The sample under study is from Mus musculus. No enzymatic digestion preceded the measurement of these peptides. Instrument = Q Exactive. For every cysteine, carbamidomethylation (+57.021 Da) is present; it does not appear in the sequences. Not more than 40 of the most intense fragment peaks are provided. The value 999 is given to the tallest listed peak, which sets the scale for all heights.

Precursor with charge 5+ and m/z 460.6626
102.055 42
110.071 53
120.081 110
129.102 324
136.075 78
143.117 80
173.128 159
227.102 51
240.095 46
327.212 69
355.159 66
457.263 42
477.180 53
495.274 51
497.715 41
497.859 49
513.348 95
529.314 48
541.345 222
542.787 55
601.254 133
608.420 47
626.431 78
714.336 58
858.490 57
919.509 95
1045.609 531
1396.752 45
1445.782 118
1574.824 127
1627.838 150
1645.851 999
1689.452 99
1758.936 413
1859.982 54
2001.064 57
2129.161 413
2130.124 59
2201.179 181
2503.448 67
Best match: GIRLTIAEERDKRLAAKQSSG, probability 90%
Mods: none | Molecular formula: C96H171N33O32 | Mass error: -0.1 ppm | Intensity explained: 61% | Bonds covered: 8 of 20 | Protein's organism: Mus musculus | Order not fixed by the main ion series: G1-I2, E9-D11, K12-G21
Interpreted peaks: y15 = 1645.851 | y10 = 1045.609 | y16 = 1758.936 | y19 = 2129.161 | b5 = 541.345 | y15-H2O = 1627.838 | y14 = 1574.824 | y13 = 1445.782 | a5 = 513.348 | a2 = 143.117 | b3 = 327.212 | y17 = 1859.982 | precursor-NH3^5 = 457.263 | E immonium = 102.055